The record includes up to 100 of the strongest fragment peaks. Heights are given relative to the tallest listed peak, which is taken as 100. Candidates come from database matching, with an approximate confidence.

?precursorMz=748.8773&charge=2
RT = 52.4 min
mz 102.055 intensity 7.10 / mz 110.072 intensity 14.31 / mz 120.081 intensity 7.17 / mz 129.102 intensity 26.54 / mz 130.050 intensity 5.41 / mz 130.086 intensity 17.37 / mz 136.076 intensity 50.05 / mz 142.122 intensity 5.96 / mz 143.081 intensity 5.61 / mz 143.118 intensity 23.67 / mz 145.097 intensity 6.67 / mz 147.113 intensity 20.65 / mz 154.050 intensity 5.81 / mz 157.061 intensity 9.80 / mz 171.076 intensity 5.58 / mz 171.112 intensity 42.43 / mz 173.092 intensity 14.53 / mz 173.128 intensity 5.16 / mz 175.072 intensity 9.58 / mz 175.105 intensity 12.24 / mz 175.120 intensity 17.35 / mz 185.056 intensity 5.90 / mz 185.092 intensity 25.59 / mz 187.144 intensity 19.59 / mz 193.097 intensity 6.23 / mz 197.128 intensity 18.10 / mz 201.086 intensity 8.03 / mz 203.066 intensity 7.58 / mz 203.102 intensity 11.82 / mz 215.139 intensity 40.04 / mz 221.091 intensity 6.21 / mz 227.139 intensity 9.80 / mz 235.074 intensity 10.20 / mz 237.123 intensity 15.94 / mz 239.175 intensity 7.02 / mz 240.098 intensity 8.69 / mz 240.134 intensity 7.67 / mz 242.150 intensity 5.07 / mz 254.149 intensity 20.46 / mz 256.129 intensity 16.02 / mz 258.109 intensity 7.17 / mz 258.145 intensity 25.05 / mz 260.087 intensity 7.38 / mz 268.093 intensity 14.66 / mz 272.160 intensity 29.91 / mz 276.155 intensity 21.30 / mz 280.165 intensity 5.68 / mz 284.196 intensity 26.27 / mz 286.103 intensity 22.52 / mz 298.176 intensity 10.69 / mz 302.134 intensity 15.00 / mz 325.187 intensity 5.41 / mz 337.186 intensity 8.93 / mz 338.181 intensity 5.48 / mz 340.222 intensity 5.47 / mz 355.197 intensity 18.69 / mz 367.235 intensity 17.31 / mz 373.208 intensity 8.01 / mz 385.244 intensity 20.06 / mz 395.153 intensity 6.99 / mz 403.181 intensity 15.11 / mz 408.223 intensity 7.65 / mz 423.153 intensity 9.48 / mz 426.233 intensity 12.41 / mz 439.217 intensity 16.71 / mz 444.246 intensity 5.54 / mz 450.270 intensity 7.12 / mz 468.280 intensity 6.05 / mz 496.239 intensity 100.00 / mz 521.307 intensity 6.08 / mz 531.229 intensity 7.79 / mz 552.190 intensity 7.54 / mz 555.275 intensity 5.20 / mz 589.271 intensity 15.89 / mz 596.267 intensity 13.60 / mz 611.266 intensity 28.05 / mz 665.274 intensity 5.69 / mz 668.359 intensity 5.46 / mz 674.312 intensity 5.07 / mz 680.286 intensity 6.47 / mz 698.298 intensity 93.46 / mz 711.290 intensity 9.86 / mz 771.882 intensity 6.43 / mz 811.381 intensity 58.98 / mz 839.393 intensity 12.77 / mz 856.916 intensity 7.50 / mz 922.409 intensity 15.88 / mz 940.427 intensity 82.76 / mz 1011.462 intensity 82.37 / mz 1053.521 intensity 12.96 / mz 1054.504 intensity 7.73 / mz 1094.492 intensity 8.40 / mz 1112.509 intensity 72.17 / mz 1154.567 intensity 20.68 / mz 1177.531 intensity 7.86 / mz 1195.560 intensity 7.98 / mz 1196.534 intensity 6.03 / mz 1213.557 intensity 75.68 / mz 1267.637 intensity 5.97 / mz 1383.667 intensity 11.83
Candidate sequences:
- LGITTAEISDGYEK (0.99)
Modified residues: none; Calculated monoisotopic mass: 1495.7406 Da; Bonds covered: 13 of 13; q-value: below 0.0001; Protein: T-complex protein 1 subunit theta (CCT8, Q7K3J0); Residues: 121-134; Taxon: Drosophila melanogaster; Observed mass: 1495.740 Da
Peaks accounted for:
147.113	y1
276.155	y2
439.217	y3
496.239	y4
611.266	y5
698.298	y6
811.381	y7
940.427	y8
1011.462	y9
1112.509	y10
1213.557	y11
1383.667	y13
171.112	b2
284.196	b3
385.244	b4
129.102	y1-H2O
130.086	y1-NH3
258.145	y2-H2O
680.286	y6-H2O
922.409	y8-H2O
1094.492	y10-H2O
1196.534	y11-NH3
367.235	b4-H2O
468.280	b5-H2O
668.359	b7-H2O
143.118	a2
145.097	internal TA-CO
173.092	internal TA
175.072	internal SD-CO
185.056	internal SD-H2O
185.092	internal TT-H2O
187.144	internal IT-CO
193.097	internal GY-CO
197.128	internal IT-H2O
201.086	internal AE
203.066	internal SD
203.102	internal TT
215.139	internal IT
221.091	internal GY
254.149	internal GIT-H2O
260.087	internal SDG
272.160	internal GIT
302.134	internal TAE
373.208	internal GITT
403.181	internal TTAE
423.153	internal SDGY
102.055	imm. E
136.076	imm. Y

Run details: The biological material was derived from Drosophila melanogaster. Cleaved with trypsin. The peptide ions were fragmented by HCD; the mass spectrometer was Q Exactive.